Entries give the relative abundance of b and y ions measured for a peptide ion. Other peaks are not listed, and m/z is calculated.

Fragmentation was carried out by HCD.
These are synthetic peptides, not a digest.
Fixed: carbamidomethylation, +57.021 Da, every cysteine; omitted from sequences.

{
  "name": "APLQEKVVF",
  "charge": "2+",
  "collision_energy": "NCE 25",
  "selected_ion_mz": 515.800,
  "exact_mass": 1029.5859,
  "moz": [959.556, 865.514, 862.503, 766.446, 749.419, 667.377, 621.361, 539.282, 492.318, 480.282, 433.261, 431.755, 410.240, 383.727, 334.192, 282.181, 265.155, 169.097, 166.086],
  "intensity": [3, 55, 28, 61, 26, 12, 16, 6, 5, 100, 55, 8, 9, 18, 1, 11, 32, 22, 55],
  "ann": ["y8", "b8", "y7", "b7", "y6", "b6", "y5", "b5", "y4", "y8^2+", "b8^2+", "y7^2+", "b4", "b7^2+", "b6^2+", "b3", "y2", "b2", "y1"]
}

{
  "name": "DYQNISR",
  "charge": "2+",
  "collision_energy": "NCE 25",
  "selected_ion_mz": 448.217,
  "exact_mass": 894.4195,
  "moz": [634.283, 617.337, 521.199, 489.278, 407.156, 390.704, 375.235, 309.172, 279.098, 262.151, 175.119],
  "intensity": [3, 100, 5, 75, 8, 7, 15, 16, 24, 30, 6],
  "ann": ["b5", "y5", "b4", "y4", "b3", "y6^2+", "y3", "y5^2+", "b2", "y2", "y1"]
}

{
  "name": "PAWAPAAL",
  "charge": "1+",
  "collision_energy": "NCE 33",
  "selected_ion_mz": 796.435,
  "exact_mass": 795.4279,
  "moz": [665.341, 628.345, 594.303, 523.266, 442.266, 426.214, 371.229, 355.176, 274.176, 203.139, 169.097, 132.102],
  "intensity": [10, 2, 11, 8, 18, 100, 89, 89, 5, 9, 56, 2],
  "ann": ["b7", "y6", "b6", "b5", "y5", "b4", "y4", "b3", "y3", "y2", "b2", "y1"]
}

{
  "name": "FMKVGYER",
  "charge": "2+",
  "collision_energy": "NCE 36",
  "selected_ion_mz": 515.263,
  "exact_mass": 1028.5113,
  "moz": [882.450, 751.410, 623.315, 524.246, 506.280, 441.729, 407.211, 376.208, 304.162, 279.116, 175.119],
  "intensity": [14, 72, 100, 76, 8, 3, 2, 14, 3, 4, 25],
  "ann": ["y7", "y6", "y5", "y4", "b4", "y7^2+", "b3", "y6^2+", "y2", "b2", "y1"]
}

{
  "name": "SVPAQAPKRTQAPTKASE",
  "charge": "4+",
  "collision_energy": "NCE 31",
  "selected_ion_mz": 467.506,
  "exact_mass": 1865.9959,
  "moz": [792.429, 756.910, 692.881, 657.362, 632.325, 560.972, 528.622, 504.942, 462.256, 434.225, 316.666, 235.092, 187.108, 148.060],
  "intensity": [7, 8, 9, 15, 4, 100, 14, 4, 1, 1, 2, 9, 18, 6],
  "ann": ["y15^2+", "y14^2+", "y13^2+", "y12^2+", "y6", "y16^3+", "y15^3+", "y14^3+", "y13^3+", "y4", "y6^2+", "y2", "b2", "y1"]
}

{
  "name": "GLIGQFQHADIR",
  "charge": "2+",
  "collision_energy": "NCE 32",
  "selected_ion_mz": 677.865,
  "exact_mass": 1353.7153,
  "moz": [1184.617, 1071.533, 1067.527, 1014.512, 886.453, 739.385, 611.326, 592.812, 536.270, 474.267, 443.730, 403.230, 288.203, 284.197, 175.119, 171.113],
  "intensity": [10, 52, 23, 10, 35, 19, 22, 22, 28, 10, 3, 3, 100, 3, 11, 10],
  "ann": ["y10", "y9", "b10", "y8", "y7", "y6", "y5", "y10^2+", "y9^2+", "y4", "y7^2+", "y3", "y2", "b3", "y1", "b2"]
}

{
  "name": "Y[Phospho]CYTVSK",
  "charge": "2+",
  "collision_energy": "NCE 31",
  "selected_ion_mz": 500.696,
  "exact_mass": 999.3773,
  "moz": [757.355, 668.179, 597.324, 567.131, 434.261, 404.068, 379.181, 333.213, 234.145, 147.113],
  "intensity": [35, 5, 100, 6, 53, 39, 10, 35, 99, 23],
  "ann": ["y6", "b4", "y5", "b3", "y4", "b2", "y6^2+", "y3", "y2", "y1"]
}

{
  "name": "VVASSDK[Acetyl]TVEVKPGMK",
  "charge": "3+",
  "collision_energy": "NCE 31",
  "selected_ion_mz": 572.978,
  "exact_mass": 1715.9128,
  "moz": [1158.655, 988.550, 887.502, 809.429, 788.433, 759.895, 729.378, 724.377, 680.861, 659.391, 637.345, 579.831, 560.323, 432.228, 335.175, 270.181, 199.144, 147.113],
  "intensity": [6, 29, 29, 14, 32, 100, 2, 36, 29, 14, 9, 14, 22, 48, 3, 3, 40, 22],
  "ann": ["y10", "y9", "y8", "y15^2+", "y7", "y14^2+", "b7", "y13^2+", "y12^2+", "y6", "y11^2+", "y10^2+", "y5", "y4", "y3", "b3", "b2", "y1"]
}

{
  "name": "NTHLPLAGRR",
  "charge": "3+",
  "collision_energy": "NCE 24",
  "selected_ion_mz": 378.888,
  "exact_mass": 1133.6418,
  "moz": [669.415, 466.241, 460.283, 459.279, 391.753, 388.242, 353.157, 335.211, 216.098, 175.119],
  "intensity": [20, 4, 100, 7, 81, 3, 6, 62, 9, 10],
  "ann": ["y6", "b4", "y8^2+", "y4", "y7^2+", "y3", "b3", "y6^2+", "b2", "y1"]
}

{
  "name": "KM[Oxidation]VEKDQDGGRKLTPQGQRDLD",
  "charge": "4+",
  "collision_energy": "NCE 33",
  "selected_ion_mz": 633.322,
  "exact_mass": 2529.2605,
  "moz": [1078.538, 1014.017, 949.969, 928.448, 892.456, 831.396, 828.427, 801.917, 801.396, 770.913, 752.384, 751.393, 747.371, 742.402, 719.361, 703.337, 676.347, 646.315, 632.344, 609.984, 595.306, 571.794, 567.298, 534.947, 515.252, 514.278, 504.249, 501.265, 495.732, 464.728, 374.189, 276.138, 134.045],
  "intensity": [10, 10, 14, 57, 24, 29, 33, 10, 62, 52, 67, 14, 14, 10, 24, 100, 38, 10, 5, 14, 19, 38, 19, 14, 10, 52, 5, 5, 10, 100, 14, 10, 24],
  "ann": ["y19^2+", "y18^2+", "y17^2+", "y8", "y16^2+", "y7", "y15^2+", "b14^2+", "y21^3+", "y14^2+", "y20^3+", "b13^2+", "b6", "y13^2+", "y19^3+", "y6", "y18^3+", "y5", "b5", "b16^3+", "y16^3+", "y10^2+", "b15^3+", "b14^3+", "y9^2+", "y14^3+", "b4", "b13^3+", "b8^2+", "y8^2+", "b6^2+", "b2", "y1"]
}

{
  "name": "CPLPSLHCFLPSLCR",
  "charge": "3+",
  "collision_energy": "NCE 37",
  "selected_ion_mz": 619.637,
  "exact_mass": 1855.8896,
  "moz": [1389.677, 1189.561, 1052.502, 892.471, 805.403, 800.410, 745.403, 743.868, 695.342, 668.344, 651.826, 632.318, 595.284, 556.754, 535.266, 483.220, 448.234, 403.205, 371.175, 335.150, 316.663, 258.091, 175.119],
  "intensity": [1, 10, 38, 27, 5, 5, 21, 20, 3, 5, 2, 100, 23, 2, 10, 10, 3, 7, 39, 3, 6, 8, 10],
  "ann": ["y11", "y9", "y8", "y7", "b7", "y13^2+", "y6", "y12^2+", "y11^2+", "b6", "y10^2+", "y5", "y9^2+", "b9^2+", "y4", "b8^2+", "y3", "b7^2+", "b3", "y2", "y5^2+", "b2", "y1"]
}

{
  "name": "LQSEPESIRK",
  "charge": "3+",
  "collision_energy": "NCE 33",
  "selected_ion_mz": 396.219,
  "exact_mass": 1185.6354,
  "moz": [945.500, 858.468, 729.425, 632.373, 537.283, 503.330, 473.254, 458.225, 416.298, 365.216, 329.182, 303.214, 252.169, 242.150, 147.113],
  "intensity": [2, 4, 64, 26, 1, 50, 2, 3, 8, 100, 3, 8, 5, 13, 3],
  "ann": ["y8", "y7", "y6", "y5", "y9^2+", "y4", "y8^2+", "b4", "y3", "y6^2+", "b3", "y2", "y4^2+", "b2", "y1"]
}

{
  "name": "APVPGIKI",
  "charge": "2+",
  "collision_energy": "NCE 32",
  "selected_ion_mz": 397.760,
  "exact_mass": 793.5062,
  "moz": [723.476, 626.424, 527.355, 430.302, 373.281, 362.242, 268.166, 264.181, 260.197, 169.097, 132.102],
  "intensity": [3, 12, 100, 8, 5, 1, 45, 15, 41, 78, 4],
  "ann": ["y7", "y6", "y5", "y4", "y3", "y7^2+", "b3", "y5^2+", "y2", "b2", "y1"]
}

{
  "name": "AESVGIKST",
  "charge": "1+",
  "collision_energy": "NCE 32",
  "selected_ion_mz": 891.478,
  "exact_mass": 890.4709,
  "moz": [772.420, 691.398, 685.388, 604.366, 557.293, 505.298, 448.277, 444.209, 387.187, 335.193, 288.119, 201.087],
  "intensity": [43, 26, 8, 9, 23, 37, 14, 57, 5, 100, 31, 27],
  "ann": ["b8", "y7", "b7", "y6", "b6", "y5", "y4", "b5", "b4", "y3", "b3", "b2"]
}